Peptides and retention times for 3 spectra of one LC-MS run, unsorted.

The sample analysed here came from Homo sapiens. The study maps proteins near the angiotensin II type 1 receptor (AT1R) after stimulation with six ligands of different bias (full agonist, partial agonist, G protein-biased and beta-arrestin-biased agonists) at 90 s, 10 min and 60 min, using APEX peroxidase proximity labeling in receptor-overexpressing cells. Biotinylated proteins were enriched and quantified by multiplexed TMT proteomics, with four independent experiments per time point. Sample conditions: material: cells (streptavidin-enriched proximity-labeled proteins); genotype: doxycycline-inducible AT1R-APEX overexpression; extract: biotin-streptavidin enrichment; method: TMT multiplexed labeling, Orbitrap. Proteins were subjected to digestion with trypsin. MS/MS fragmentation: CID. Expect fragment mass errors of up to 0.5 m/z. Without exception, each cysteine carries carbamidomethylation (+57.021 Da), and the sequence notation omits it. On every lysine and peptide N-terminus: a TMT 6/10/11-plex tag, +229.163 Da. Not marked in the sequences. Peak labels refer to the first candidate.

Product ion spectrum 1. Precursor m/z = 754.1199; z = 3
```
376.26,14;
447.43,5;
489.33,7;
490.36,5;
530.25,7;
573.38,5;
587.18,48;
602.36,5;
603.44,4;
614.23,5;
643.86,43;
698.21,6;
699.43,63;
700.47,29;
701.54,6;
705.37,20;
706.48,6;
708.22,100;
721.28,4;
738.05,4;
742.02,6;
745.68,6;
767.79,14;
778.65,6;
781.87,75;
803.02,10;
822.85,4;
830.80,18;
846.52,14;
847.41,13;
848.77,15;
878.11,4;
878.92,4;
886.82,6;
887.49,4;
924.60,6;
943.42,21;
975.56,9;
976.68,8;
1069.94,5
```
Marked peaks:
ion	m/z
y1 +K	376.26
y2 +L	489.33
y3 +I	602.36
y4 +P	699.43
y5 +F	846.52
y6 +E	975.56
y11++	778.65
b4	705.37
b7++ +PQE	530.25
b8++ +I	587.18
b9++ +I	643.86
b10++ +E	708.22
b11++ +F	781.87
b14++ +PIL	943.42
y4 isotope	700.47
b4 isotope	706.48
Proposed peptide: PQIHPQEIIEFPILK
Match probability: 99%
Close rivals: none close
Eluted at 78.9 min

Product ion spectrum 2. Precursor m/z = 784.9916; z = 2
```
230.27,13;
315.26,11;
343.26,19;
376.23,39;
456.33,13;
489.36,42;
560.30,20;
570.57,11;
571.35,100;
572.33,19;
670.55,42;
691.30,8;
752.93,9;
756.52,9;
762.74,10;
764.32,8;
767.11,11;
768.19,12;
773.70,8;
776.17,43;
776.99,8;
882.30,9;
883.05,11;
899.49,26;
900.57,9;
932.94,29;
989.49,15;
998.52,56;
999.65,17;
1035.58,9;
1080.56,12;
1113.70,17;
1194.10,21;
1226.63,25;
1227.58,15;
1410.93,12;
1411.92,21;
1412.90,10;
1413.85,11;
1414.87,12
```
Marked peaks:
ion	m/z
y1 +K	376.23
y2 +L	489.36
y3 +A	560.30
y6 +NPQ	899.49
y7 +V	998.52
y8 +D	1113.70
y9 +L	1226.63
b1 +I	343.26
b2 +L	456.33
b3 +D	571.35
b4 +V	670.55
b8	1080.56
a1	315.26
parent-H2O++	776.17
b3 isotope	572.33
y6 isotope	900.57
y7 isotope	999.65
y9 isotope	1227.58
Proposed peptide: ILDVNPQALK
Match probability: 99%
Close rivals: none close
Eluted at 54.4 min

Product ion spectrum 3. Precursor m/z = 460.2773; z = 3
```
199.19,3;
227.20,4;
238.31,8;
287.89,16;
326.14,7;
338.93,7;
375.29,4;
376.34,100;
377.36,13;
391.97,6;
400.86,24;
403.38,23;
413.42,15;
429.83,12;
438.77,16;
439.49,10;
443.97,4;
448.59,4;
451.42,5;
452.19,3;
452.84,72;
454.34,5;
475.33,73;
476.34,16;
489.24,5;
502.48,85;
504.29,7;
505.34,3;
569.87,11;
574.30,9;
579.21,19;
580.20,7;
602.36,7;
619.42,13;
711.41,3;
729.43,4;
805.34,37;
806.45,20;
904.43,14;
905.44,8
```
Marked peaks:
ion	m/z
y1 +K	376.34
y2 +V	475.33
y2++	238.31
y3 +V	574.30
y3++	287.89
y5++ +PE	400.86
b3 +FMA	579.21
b4++ +P	338.93
b5 +E	805.34
b5++	403.38
b6 +V	904.43
b6++	452.84
b7++ +V	502.48
parent-H2O+++	454.34
y1 isotope	377.36
y2 isotope	476.34
b3 isotope	580.20
b5 isotope	806.45
b6 isotope	905.44
Proposed peptide: FMAPEVVK
Match probability: 99%
Close rivals: none close
Eluted at 40.1 min